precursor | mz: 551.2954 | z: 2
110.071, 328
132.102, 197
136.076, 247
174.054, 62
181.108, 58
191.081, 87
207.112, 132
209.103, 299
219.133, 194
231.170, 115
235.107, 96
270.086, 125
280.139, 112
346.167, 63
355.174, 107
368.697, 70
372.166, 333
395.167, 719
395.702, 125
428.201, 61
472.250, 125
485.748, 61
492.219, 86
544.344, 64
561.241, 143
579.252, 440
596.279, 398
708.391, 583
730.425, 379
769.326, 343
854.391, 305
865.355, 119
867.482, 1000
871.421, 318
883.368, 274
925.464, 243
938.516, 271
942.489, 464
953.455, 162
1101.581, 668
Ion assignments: y1 at 132.102 | y2 at 231.170 | y5 at 544.344 | y6 at 730.425 | y7 at 867.482 | y8 at 938.516 | b2 at 235.107 | b3 at 372.166 | b7 at 871.421 | b8^2 at 485.748 | b7-NH3 at 854.391 | b8-NH3 at 953.455 | a2 at 207.112 | prec at 1101.581 | internal AH-CO at 181.108 | internal AH at 209.103 | imm. H at 110.071 | imm. Y at 136.076
Top candidate: YAHWKGQVL
How sure: secure
Alternative assignments: -
PTMs: none; Elemental formula: C53H76N14O12; Precursor error: -0.4 ppm; From protein: Pyridoxal kinase (PDXK, O00764); Species: Homo sapiens; Neutral mass: 1100.576 Da; Order not fixed by the main ion series: K5-Q7

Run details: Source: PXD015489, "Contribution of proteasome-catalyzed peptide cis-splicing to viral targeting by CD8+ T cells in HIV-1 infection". Organism(s): Homo sapiens. Sample details: strain: CD4.221 HLA-C*03:03 transfectant; material: B cell line cells; treatment: HIV-1 NL4-3 infection; extract: HLA class I-bound peptides (W6/32 immunoprecipitation). Undigested sample; no protease applied. Acquired on Orbitrap Fusion Lumos.